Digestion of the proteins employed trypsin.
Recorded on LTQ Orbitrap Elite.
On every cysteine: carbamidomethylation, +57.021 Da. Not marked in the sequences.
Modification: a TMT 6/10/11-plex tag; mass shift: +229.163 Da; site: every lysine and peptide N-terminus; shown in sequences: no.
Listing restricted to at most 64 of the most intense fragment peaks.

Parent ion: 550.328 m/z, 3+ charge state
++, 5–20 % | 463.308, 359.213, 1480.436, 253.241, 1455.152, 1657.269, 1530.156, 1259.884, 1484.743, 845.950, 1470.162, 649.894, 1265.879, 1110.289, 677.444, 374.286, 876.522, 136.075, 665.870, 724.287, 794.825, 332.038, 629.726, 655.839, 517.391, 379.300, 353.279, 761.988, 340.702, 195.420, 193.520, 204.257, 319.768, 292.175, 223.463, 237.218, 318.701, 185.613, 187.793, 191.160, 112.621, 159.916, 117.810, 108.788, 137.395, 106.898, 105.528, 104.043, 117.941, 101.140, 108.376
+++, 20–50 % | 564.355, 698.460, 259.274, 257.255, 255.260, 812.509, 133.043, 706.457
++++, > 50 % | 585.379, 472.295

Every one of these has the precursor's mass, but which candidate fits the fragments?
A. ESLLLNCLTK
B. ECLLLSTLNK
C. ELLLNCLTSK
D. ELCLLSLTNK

ELLLNCLTSK, choice C. Matching the b and y ions to the spectrum gives 1 for A, 1 for B, 8 for C and 2 for D.

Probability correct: 0.99
Identified fragments: 133.043 (immonium C(cam)) | 359.213 (b1) | 463.308 (y2) | 472.295 (b2) | 564.355 (y3) | 585.379 (b3) | 677.444 (y4) | 698.460 (b4) | 812.509 (b5)